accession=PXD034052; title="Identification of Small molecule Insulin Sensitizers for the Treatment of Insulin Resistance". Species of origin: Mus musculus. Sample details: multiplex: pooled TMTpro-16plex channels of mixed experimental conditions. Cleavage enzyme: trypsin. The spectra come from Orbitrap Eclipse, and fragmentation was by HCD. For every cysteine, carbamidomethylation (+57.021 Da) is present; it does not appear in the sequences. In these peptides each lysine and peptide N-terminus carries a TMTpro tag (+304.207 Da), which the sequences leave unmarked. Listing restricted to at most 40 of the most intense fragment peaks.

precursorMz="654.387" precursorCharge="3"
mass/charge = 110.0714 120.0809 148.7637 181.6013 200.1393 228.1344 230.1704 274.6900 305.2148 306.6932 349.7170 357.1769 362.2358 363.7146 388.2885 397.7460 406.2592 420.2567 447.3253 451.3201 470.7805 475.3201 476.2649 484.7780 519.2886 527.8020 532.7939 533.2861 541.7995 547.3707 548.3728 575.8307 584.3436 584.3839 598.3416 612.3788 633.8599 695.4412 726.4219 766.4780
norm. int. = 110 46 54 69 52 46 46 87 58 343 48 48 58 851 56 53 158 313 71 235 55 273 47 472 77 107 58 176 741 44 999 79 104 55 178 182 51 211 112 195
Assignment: GIHNLENIAFPK (prob. 99%)
PTMs: only the fixed ones | Monoisotopic mass: 1960.1391 Da | Backbone bonds with an ion: 11 of 11 | Species: Mus musculus | Residues whose order the peaks leave open: none
Peak assignments: 110.0714 [imm(H)], 120.0809 [imm(F)], 200.1393 [int NL-CO], 228.1344 [int NL], 274.6900 [y2(2+)], 305.2148 [whole tag], 306.6932 [b3(2+)], 357.1769 [int NLE], 362.2358 [b1], 363.7146 [b4(2+)], 420.2567 [b5(2+)], 447.3253 [a2], 451.3201 [y1], 475.3201 [b2], 476.2649 [b6-NH3(2+)], 484.7780 [b6(2+)], 532.7939 [b7-H2O(2+)], 533.2861 [b7-NH3(2+)], 541.7995 [b7(2+)], 548.3728 [y2], 584.3839 [a3], 598.3416 [b8(2+)], 612.3788 [b3], 633.8599 [b9(2+)], 695.4412 [y3], 726.4219 [b4], 766.4780 [y4]